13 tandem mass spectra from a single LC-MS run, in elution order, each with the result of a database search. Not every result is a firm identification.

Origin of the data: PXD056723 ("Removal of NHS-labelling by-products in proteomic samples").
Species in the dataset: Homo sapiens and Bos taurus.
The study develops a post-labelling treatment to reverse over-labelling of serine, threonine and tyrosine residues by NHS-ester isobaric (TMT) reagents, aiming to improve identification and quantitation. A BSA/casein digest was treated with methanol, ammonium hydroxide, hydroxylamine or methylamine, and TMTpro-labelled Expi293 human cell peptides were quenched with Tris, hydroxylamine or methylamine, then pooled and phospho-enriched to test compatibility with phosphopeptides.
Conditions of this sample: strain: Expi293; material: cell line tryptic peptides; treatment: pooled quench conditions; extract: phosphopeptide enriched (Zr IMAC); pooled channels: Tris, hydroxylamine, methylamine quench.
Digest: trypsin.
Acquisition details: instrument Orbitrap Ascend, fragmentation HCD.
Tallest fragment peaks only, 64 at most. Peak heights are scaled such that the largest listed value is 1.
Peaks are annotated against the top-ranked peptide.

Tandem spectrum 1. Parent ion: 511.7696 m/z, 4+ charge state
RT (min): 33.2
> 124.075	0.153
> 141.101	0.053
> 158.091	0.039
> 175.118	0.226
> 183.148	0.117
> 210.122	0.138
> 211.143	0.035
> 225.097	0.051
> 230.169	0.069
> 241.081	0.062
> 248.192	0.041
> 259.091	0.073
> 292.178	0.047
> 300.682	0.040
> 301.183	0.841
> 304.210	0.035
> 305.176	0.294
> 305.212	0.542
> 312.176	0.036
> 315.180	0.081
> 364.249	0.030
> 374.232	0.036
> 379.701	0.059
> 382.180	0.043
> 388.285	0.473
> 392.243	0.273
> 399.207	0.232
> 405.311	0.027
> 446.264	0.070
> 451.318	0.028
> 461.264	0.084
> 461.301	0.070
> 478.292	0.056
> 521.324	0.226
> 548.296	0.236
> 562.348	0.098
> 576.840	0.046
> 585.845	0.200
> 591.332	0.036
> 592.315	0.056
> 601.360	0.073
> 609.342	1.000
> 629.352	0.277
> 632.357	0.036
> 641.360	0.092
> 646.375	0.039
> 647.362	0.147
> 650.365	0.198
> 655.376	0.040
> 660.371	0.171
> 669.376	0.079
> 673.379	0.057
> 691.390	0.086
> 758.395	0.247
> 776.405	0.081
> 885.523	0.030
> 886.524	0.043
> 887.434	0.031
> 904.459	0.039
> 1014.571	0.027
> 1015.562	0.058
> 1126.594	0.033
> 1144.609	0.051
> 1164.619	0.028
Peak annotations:
175.118  y1 +R
312.176  y2 +H
399.207  y3 +S
609.342  y5 +PL
305.176  y5(2+)
521.324  y6(2+) +K[TMTpro]
585.845  y7(2+) +E
650.365  y8(2+) +E
392.243  b1 +[TMTpro]-S
158.091  y1-17
382.180  y3-17
591.332  y5-18
592.315  y5-17
576.840  y7-18(2+)
641.360  y8-18(2+)
691.390  y9-17(2+)
461.264  b2-98
548.296  b3-98
647.362  b4-98
776.405  b5-98
669.376  b7-98(2+)
364.249  a1
183.148  int PL-28
211.143  int PL
225.097  int SH
241.081  int EE-18
259.091  int EE
562.348  int EK[TMTpro]
305.212  intact tag
Best match: [TMTpro]-SS[Phospho]SVEEK[TMTpro]PLSHR
Certainty: tentative
Alternatives: [TMTpro]-SSS[Phospho]VEEK[TMTpro]PLSHR [doubtful]; [TMTpro]-S[Phospho]SSVEEK[TMTpro]PLSHR [doubtful]
Positional isomers that this scan does not fully resolve.

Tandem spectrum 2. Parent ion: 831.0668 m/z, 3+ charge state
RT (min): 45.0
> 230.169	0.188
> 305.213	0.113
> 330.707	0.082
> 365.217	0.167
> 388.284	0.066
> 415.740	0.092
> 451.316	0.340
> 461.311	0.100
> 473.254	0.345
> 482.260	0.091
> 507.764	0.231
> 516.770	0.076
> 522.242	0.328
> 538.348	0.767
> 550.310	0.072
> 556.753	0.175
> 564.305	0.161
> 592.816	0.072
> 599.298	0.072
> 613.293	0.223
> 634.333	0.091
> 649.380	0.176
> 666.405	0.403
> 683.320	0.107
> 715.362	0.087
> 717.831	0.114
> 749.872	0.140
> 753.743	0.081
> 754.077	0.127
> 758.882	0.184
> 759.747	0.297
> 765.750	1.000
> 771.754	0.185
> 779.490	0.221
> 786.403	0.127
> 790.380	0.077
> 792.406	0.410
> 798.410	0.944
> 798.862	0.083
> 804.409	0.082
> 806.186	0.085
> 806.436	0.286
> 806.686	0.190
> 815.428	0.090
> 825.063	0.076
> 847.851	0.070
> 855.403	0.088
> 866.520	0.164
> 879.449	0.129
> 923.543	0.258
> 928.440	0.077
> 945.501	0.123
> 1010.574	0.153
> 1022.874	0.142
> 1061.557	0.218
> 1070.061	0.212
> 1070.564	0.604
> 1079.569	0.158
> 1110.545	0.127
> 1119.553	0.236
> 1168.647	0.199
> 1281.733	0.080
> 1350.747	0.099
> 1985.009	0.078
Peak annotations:
451.316  y1 +K[TMTpro]
538.348  y2 +S
666.405  y3 +Q
779.490  y4 +L
866.520  y5 +S
923.543  y6 +G
1010.574  y7 +S
1168.647  y9 +GT
1281.733  y10 +L
461.311  b1 +[TMTpro]-R
330.707  b3(2+) +AQ
522.242  b6(2+) +S[Phospho]TD
649.380  y3-17
1350.747  y11-98
365.217  b4-98(2+)
415.740  b5-98(2+)
945.501  b6-98
473.254  b6-98(2+)
556.753  b7-98(2+)
613.293  b8-98(2+)
847.851  b13-18(2+)
798.410  parent-98(3+)
825.063  parent-18(3+)
305.213  intact tag
Best match: [TMTpro]-RAQS[Phospho]TDS[Phospho]LGTSGSLQSK[TMTpro]
Certainty: fairly confident

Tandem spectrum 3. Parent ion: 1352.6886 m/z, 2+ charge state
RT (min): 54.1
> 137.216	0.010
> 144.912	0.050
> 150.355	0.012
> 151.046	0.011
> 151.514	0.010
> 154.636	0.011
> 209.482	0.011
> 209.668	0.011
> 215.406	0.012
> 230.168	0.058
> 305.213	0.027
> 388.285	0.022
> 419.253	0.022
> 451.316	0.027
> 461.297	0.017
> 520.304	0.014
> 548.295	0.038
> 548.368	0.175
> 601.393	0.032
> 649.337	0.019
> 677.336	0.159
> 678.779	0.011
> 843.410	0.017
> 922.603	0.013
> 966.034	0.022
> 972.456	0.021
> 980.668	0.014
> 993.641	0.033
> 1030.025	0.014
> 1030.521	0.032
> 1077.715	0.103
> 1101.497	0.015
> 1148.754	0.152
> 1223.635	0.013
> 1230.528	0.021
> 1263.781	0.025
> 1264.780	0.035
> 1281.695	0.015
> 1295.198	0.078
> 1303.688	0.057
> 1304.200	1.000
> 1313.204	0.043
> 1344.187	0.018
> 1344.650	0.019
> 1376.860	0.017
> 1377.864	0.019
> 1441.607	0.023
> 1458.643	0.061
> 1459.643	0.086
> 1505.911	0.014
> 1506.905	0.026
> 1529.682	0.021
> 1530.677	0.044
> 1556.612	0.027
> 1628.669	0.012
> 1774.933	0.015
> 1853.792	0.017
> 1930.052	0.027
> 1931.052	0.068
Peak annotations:
451.316  y1 +K[TMTpro]
548.368  y2 +P
980.668  y3 +K[TMTpro]
1077.715  y4 +P
1148.754  y5 +A
1263.781  y6 +D
1376.860  y7 +I
1505.911  y8 +E
419.253  b1 +[TMTpro]-N
548.295  b2 +E
677.336  b3 +E
1556.612  b10
1930.052  y12-98
843.410  b5-98
972.456  b6-98
1101.497  b7-98
1230.528  b8-98
1458.643  b10-98
1529.682  b11-98
1030.025  b13-98(2+)
520.304  a2
649.337  a3
1303.688  parent-98(2+)
601.393  int APK[TMTpro]
305.213  intact tag
1030.521  b13-98(2+) iso1
1264.780  y6 iso1
1377.864  y7 iso1
1459.643  b10-98 iso1
1506.905  y8 iso1
Best match: [TMTpro]-NEEPS[Phospho]EEEIDAPK[TMTpro]PK[TMTpro]
Certainty: confident

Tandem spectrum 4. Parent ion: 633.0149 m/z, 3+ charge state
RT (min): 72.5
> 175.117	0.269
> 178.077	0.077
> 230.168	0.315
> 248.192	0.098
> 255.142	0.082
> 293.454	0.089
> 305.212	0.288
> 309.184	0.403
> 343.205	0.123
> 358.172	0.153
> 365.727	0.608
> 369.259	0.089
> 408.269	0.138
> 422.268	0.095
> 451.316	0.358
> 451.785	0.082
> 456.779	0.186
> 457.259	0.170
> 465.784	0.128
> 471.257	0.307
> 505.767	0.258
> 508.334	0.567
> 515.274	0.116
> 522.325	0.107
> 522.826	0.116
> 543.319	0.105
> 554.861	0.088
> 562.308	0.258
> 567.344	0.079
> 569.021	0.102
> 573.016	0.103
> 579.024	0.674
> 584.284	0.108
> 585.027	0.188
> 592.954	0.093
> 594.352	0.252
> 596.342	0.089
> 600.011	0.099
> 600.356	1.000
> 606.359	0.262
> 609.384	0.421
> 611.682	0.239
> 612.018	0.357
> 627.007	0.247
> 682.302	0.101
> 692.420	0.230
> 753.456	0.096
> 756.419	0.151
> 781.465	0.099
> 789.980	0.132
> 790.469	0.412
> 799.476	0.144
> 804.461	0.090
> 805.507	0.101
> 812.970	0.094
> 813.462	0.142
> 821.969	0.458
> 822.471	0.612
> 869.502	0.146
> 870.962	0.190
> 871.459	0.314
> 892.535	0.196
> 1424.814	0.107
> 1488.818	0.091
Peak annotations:
451.316  y1 +K[TMTpro]
508.334  y2 +G
609.384  y3 +T
756.419  y4 +M[Oxidation]
869.502  y5 +L
358.172  b3(2+) +[TMTpro]-RSS[Phospho]
471.257  b5(2+) +LL
692.420  y4-64
805.507  y5-64
892.535  y6-64
309.184  b3-98(2+)
365.727  b4-98(2+)
422.268  b5-98(2+)
465.784  b6-98(2+)
505.767  b6-18(2+)
522.325  b7-98(2+)
562.308  b7-18(2+)
600.356  parent-98(3+)
611.682  parent-64(3+)
627.007  parent-18(3+)
305.212  intact tag
522.826  b7-98(2+) iso1
612.018  parent-64(3+) iso1
Best match: [TMTpro]-RSS[Phospho]LLSLM[Oxidation]TGK[TMTpro]
Certainty: leaning
Alternatives: [TMTpro]-RS[Phospho]SLLSLM[Oxidation]TGK[TMTpro] [doubtful]
Positional isomers that this scan does not fully resolve.

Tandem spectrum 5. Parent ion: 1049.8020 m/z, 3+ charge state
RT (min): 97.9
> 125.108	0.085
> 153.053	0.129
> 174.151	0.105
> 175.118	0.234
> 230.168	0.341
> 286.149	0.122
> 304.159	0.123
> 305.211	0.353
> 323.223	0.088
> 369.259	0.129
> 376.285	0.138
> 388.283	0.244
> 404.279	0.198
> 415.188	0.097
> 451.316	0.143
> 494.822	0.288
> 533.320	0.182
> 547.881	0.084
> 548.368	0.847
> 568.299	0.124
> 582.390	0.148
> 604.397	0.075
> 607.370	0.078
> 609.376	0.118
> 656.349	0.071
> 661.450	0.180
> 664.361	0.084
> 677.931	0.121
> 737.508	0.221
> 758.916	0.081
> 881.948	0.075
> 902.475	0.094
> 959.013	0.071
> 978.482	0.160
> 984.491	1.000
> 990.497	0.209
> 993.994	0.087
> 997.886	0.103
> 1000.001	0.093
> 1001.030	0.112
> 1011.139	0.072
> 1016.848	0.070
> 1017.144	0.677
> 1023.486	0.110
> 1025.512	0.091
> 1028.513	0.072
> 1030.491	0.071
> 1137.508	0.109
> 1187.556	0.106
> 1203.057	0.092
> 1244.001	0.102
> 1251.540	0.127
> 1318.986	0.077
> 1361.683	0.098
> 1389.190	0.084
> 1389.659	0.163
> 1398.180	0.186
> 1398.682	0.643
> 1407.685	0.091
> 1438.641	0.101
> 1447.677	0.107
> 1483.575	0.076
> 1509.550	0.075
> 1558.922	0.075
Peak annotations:
451.316  y1 +K[TMTpro]
548.368  y2 +P
661.450  y3 +L
604.397  y5(2+) +NK[TMTpro]
677.931  y6(2+) +F
404.279  b1 +[TMTpro]-V
533.320  b2 +E
664.361  b3 +M
1000.001  y12-98(2+)
1028.513  y13-98(2+)
1251.540  b16-98(2+)
376.285  a1
1017.144  parent-98(3+)
305.211  intact tag
Best match: [TMTpro]-VEMYS[Phospho]GS[Phospho]DDDDDFNK[TMTpro]LPK[TMTpro]
Certainty: leaning
Alternatives: [TMTpro]-VEMY[Phospho]SGS[Phospho]DDDDDFNK[TMTpro]LPK[TMTpro] [doubtful]
Positional isomers that this scan does not fully resolve.

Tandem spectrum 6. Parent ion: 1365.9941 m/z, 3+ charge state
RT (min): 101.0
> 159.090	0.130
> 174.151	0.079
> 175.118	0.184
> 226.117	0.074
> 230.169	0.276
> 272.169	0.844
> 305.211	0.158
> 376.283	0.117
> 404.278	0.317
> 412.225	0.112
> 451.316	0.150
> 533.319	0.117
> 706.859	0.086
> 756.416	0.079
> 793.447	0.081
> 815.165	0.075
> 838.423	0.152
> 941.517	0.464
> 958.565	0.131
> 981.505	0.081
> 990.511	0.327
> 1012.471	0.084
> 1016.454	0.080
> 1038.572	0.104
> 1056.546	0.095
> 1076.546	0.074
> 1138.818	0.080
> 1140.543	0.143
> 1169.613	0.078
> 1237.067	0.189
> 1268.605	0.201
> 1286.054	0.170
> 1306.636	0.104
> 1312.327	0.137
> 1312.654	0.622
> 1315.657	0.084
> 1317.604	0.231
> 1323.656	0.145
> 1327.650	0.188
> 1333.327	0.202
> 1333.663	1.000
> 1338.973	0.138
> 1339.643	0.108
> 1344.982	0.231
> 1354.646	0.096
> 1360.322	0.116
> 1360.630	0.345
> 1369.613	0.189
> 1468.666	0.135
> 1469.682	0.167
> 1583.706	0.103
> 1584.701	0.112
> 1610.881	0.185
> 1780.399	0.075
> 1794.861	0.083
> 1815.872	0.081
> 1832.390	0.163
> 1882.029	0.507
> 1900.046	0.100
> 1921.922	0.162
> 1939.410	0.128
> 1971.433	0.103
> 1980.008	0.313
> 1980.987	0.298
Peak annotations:
175.118  y1 +R
272.169  y2 +P
1056.546  y6
1980.008  y14
990.511  y14(2+)
404.278  b1 +[TMTpro]-V
533.319  b2 +E
838.423  b5 +M[Oxidation]GT
1140.543  b8 +SSQ
1369.613  b10 +ND
1468.666  b11 +V
1583.706  b12 +D
412.225  y4-98
958.565  y6-98
1882.029  y14-98
941.517  y14-98(2+)
981.505  y14-18(2+)
1469.682  y22-18(2+)
1076.546  b8-64
376.283  a1
1333.327  parent-98(3+)
226.117  int PQ
159.090  Imm-W
305.211  intact tag
1584.701  b12 iso1
Best match: [TMTpro]-VEM[Oxidation]GTSSQNDVDM[Oxidation]SWIPQETLNQINK[TMTpro]AS[Phospho]PR
Certainty: fairly confident

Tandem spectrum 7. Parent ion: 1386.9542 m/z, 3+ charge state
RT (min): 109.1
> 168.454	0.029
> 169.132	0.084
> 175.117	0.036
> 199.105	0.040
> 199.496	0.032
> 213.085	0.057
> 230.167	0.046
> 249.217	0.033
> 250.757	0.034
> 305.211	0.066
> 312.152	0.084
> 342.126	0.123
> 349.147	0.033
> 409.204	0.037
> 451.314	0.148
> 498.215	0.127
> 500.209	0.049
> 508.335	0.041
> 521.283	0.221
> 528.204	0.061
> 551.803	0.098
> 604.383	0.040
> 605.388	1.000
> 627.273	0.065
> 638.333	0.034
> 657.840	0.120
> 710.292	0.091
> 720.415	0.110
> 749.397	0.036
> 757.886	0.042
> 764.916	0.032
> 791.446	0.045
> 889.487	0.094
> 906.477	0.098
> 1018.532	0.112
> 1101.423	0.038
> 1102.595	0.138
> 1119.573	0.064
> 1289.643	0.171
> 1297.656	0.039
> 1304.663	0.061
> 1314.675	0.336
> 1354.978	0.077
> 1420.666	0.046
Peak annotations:
451.314  y1 +K[TMTpro]
508.335  y2 +G
605.388  y3 +P
720.415  y4 +D
791.446  y5 +A
906.477  y6 +D
1102.595  y8 +PV
551.803  y8(2+)
1314.675  y10 +PD
657.840  y10(2+)
521.283  b2 +[TMTpro]-TD
889.487  b6
1018.532  b7 +E
1119.573  b8 +T
1304.663  b10 +GQ
1297.656  y10-17
213.085  int DP
312.152  int VPD
342.126  int PED
409.204  int VPDP
498.215  int PVDAD
528.204  int PEDW
627.273  int PEDWV
305.211  intact tag
Best match: [TMTpro]-TDPASLETGQDS[Phospho]EDDSGEPEDWVPDPVDADPGK[TMTpro]
Certainty: tentative
Alternatives: [TMTpro]-TDPASLETGQDSEDDS[Phospho]GEPEDWVPDPVDADPGK[TMTpro] [tentative]
Positional isomers that this scan does not fully resolve.

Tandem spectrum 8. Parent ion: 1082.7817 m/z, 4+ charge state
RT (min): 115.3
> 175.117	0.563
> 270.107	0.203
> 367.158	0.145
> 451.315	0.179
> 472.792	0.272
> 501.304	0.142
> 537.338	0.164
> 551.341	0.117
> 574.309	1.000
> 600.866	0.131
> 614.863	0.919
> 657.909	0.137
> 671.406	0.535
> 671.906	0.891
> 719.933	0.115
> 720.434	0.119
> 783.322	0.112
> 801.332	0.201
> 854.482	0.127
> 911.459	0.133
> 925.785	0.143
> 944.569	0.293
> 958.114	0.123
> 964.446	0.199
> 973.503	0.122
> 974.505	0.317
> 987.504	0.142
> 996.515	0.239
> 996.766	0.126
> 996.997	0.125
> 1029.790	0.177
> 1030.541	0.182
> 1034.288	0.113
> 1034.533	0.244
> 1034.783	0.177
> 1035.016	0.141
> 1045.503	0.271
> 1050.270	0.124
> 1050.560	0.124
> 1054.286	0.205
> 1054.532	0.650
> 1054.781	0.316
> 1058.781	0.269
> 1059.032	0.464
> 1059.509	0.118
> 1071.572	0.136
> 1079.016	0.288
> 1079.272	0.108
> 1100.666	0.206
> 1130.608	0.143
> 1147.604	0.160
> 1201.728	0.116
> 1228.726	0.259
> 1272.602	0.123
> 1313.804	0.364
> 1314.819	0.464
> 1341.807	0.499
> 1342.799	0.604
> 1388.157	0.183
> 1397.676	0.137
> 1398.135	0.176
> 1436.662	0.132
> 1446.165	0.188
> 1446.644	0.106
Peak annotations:
175.117  y1 +R
1050.560  y9
1147.604  y10 +P
574.309  y10(2+)
944.569  b6
472.792  b6(2+)
501.304  b7(2+) +G
1100.666  b8 +V
1228.726  b9 +Q
614.863  b9(2+)
1341.807  b10 +L
671.406  b10(2+)
719.933  b11(2+) +P
854.482  b14(2+) +PGD
1071.572  b18-98(2+)
1313.804  a10
270.107  int PGD
367.158  int PPGD
720.434  b11(2+) iso1
1342.799  b10 iso1
Best match: [TMTpro]-RVVLGDGVQLPPGDYSTT[Phospho]PGGTLFSTT[Phospho]PGGTRIIYDR
Certainty: doubtful
Alternatives: [TMTpro]-RVVLGDGVQLPPGDYS[Phospho]TTPGGTLFSTT[Phospho]PGGTRIIYDR [doubtful]; [TMTpro]-RVVLGDGVQLPPGDYSTTPGGTLFS[Phospho]TT[Phospho]PGGTRIIYDR [doubtful]; [TMTpro]-RVVLGDGVQLPPGDYST[Phospho]TPGGTLFSTT[Phospho]PGGTRIIYDR [doubtful]
Positional isomers that this scan does not fully resolve.

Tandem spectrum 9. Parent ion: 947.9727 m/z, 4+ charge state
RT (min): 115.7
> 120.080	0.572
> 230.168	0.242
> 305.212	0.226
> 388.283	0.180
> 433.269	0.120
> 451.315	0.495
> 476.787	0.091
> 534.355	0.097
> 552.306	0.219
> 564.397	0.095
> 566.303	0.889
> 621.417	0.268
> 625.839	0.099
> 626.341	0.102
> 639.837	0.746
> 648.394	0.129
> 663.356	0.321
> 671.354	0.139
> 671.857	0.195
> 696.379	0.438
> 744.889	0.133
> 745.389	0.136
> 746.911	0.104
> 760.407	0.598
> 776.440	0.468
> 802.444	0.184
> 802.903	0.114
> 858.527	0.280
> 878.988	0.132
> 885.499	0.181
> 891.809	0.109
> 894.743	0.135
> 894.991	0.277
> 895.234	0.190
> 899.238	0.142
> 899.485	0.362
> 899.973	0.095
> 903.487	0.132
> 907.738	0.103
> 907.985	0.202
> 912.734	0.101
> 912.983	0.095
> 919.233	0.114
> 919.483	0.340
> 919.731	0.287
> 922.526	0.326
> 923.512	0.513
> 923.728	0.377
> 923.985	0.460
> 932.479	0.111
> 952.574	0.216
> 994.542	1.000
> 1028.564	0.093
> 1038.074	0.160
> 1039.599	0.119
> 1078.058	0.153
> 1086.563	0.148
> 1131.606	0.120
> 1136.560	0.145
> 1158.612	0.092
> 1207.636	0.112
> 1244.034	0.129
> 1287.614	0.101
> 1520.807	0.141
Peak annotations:
451.315  y1 +K[TMTpro]
922.526  y5
1287.614  y8 +PTS[Phospho]
433.269  b1 +[TMTpro]-Q
663.356  b3 +TE
776.440  b4 +L
923.512  b5 +F
994.542  b6 +A
1131.606  b7 +H
566.303  b7(2+)
639.837  b8(2+) +F
696.379  b9(2+) +I
760.407  b10(2+) +Q
534.355  y2-64
648.394  y3-64
858.527  y5-64
1086.563  y14-98(2+)
120.080  Imm-F
305.212  intact tag
Best match: [TMTpro]-QTELFAHFIQPSAQK[TMTpro]S[Phospho]PTS[Phospho]PLNM[Oxidation]K[TMTpro]
Certainty: tentative
Alternatives: [TMTpro]-QTELFAHFIQPS[Phospho]AQK[TMTpro]SPTS[Phospho]PLNM[Oxidation]K[TMTpro] [doubtful]; [TMTpro]-QTELFAHFIQPS[Phospho]AQK[TMTpro]S[Phospho]PTSPLNM[Oxidation]K[TMTpro] [doubtful]; [TMTpro]-QTELFAHFIQPSAQK[TMTpro]S[Phospho]PT[Phospho]SPLNM[Oxidation]K[TMTpro] [doubtful]
Positional isomers that this scan does not fully resolve.

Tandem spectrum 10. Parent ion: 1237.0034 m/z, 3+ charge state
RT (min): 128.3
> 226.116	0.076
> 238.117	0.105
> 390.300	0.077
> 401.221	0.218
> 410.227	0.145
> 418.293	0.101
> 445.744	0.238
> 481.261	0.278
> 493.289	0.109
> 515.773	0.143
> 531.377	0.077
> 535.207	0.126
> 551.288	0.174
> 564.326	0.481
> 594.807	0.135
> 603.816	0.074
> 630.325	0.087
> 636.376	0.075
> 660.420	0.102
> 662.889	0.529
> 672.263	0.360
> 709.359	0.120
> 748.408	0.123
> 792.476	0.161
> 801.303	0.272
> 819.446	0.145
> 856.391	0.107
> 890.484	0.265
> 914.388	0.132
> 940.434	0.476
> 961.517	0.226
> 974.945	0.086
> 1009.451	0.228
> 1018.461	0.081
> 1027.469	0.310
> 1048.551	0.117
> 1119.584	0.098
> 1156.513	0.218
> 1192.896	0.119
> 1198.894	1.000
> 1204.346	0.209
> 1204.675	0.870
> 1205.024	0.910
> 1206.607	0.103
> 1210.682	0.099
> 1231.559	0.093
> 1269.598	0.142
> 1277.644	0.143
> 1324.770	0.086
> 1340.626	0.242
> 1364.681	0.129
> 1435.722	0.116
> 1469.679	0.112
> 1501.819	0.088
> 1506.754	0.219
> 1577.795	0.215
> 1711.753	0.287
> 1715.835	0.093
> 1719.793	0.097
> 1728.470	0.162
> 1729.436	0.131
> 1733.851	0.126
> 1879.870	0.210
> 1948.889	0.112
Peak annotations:
792.476  y7
1324.770  y12
662.889  y12(2+)
418.293  b1 +[TMTpro]-I
531.377  b2 +L
660.420  b3 +E
1210.682  y11-17
390.300  a1
1204.346  parent-98(3+)
Best match: [TMTpro]-ILEGPQQSLSGSPLQPIPAS[Phospho]PPPQIPPGLRPR
Certainty: tentative

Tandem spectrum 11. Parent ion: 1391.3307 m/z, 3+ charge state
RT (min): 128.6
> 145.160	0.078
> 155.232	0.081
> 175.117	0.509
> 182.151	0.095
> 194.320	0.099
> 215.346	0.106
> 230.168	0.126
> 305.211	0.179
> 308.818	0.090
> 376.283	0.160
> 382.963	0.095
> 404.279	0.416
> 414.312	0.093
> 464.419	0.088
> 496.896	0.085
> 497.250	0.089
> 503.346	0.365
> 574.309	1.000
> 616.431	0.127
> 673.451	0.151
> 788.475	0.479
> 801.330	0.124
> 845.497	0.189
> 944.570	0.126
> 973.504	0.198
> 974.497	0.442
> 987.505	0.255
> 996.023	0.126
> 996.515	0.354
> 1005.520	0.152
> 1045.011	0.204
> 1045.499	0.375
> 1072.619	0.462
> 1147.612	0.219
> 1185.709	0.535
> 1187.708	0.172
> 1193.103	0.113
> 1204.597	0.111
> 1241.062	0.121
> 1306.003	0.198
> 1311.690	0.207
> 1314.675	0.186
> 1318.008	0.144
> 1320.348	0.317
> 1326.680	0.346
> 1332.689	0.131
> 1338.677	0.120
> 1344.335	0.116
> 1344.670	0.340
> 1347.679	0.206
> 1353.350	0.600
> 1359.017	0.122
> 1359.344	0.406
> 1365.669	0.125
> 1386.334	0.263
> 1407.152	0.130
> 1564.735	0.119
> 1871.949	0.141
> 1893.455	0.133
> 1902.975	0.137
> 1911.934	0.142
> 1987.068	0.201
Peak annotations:
175.117  y1 +R
1147.612  y10
574.309  y10(2+)
1045.011  y19(2+)
404.279  b1 +[TMTpro]-V
503.346  b2 +V
616.431  b3 +L
673.451  b4 +G
788.475  b5 +D
845.497  b6 +G
944.570  b7 +V
1072.619  b8 +Q
1185.709  b9 +L
1902.975  b16
996.023  y19-98(2+)
376.283  a1
305.211  intact tag
Best match: [TMTpro]-VVLGDGVQLPPGDYSTT[Phospho]PGGTLFSTT[Phospho]PGGTRIIYDR
Certainty: doubtful
Alternatives: [TMTpro]-VVLGDGVQLPPGDYSTT[Phospho]PGGTLFS[Phospho]TTPGGTRIIYDR [doubtful]; [TMTpro]-VVLGDGVQLPPGDYS[Phospho]TTPGGTLFSTT[Phospho]PGGTRIIYDR [doubtful]; [TMTpro]-VVLGDGVQLPPGDYSTT[Phospho]PGGT[Phospho]LFSTTPGGTRIIYDR [doubtful]
Positional isomers that this scan does not fully resolve.

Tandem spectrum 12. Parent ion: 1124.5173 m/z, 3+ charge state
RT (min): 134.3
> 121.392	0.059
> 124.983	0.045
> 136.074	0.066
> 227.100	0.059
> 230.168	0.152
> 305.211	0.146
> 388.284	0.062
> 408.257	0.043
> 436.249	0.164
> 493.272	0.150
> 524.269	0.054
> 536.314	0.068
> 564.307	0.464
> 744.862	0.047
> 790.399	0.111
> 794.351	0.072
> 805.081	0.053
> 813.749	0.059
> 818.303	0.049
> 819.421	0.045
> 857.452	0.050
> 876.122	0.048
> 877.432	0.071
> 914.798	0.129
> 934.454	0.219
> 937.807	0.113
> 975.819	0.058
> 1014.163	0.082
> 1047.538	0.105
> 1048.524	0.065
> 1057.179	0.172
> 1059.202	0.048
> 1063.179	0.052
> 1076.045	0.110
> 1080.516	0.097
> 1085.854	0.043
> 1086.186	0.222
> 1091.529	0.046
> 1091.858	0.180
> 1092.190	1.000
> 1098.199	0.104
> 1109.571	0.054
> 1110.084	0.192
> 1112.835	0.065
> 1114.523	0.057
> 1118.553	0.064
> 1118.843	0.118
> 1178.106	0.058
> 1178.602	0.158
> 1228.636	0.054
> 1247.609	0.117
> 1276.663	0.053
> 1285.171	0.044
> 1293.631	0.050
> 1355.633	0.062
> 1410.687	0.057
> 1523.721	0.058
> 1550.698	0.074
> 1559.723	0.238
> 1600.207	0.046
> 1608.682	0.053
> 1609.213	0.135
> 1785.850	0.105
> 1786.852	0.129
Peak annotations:
436.249  b1 +[TMTpro]-M
493.272  b2 +G
564.307  b3 +A
790.399  b5 +PE
877.432  b6 +S
934.454  b7 +G
1047.538  b8 +L
1247.609  b10 +AE
1410.687  b11 +Y
1785.850  b14 +LFD
1109.571  b15(2+) +K[TMTpro]
1178.106  b16(2+) +H
1228.636  b17(2+) +T
1285.171  b18(2+) +L
818.303  y8-98
744.862  y11-98(2+)
1355.633  y22-98(2+)
1276.663  b18-17(2+)
408.257  a1
536.314  a3
1091.858  parent-98(3+)
1118.843  parent-17(3+)
136.074  Imm-Y
305.211  intact tag
1178.602  b16(2+) iso1
1786.852  b14 iso1
Best match: [TMTpro]-MGAPESGLAEYLFDK[TMTpro]HTLGDS[Phospho]DNES
Certainty: fairly confident
Alternatives: [TMTpro]-MGAPESGLAEYLFDK[TMTpro]HTLGDSDNES[Phospho] [doubtful]
Positional isomers that this scan does not fully resolve.

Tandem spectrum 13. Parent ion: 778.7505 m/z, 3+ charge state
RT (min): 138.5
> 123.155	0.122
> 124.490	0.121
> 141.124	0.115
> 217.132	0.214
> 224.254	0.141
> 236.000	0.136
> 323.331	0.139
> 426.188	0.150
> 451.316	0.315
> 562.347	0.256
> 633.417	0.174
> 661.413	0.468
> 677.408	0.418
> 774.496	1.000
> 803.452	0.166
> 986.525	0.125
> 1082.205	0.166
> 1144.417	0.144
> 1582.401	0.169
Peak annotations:
451.316  y1 +K[TMTpro]
677.408  y3 +PE
562.347  b3 +[TMTpro]-SLG
661.413  b4 +V
774.496  b5 +L
803.452  y5-98
633.417  a4
Best match: [TMTpro]-SLGVLPFTLNSGS[Phospho]PEK[TMTpro]
Certainty: fairly confident